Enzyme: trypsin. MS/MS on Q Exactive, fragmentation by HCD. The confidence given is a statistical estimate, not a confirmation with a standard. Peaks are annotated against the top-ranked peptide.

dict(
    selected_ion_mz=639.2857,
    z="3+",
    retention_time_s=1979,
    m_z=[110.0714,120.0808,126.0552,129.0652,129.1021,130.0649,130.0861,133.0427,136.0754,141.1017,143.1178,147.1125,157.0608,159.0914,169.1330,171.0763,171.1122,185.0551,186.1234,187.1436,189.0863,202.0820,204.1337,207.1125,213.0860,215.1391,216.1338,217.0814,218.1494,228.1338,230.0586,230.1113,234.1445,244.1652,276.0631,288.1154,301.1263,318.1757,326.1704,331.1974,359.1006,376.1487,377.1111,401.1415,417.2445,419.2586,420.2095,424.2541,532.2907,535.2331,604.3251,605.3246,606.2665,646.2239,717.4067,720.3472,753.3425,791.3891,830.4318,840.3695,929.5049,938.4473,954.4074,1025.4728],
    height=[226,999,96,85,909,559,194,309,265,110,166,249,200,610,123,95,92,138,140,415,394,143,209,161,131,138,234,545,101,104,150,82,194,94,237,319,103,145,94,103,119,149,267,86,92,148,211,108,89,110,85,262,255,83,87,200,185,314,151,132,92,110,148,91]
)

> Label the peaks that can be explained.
{"immonium F": 120.0808, "y1-H2O+": 129.1021, "y1-NH3+": 130.0861, "immonium C(cam)": 133.0427, "y1+": 147.1125, "immonium W": 159.0914, "b2+": 186.1234, "y2-H2O+": 216.1338, "y2+": 234.1445, "internal C[Carbamidomethyl]DT-H2O": 359.1006, "internal C[Carbamidomethyl]DT": 377.1111, "y4+": 420.2095, "y5+": 535.2331, "y6+": 606.2665, "y7+": 753.3425, "y8+": 840.3695, "y9+": 954.4074}

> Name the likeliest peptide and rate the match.
GKC[Carbamidomethyl]DTWTINSFADGESK - 99%

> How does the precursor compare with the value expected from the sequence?
A theoretical m/z of 639.2879 puts the error at -3.4 ppm.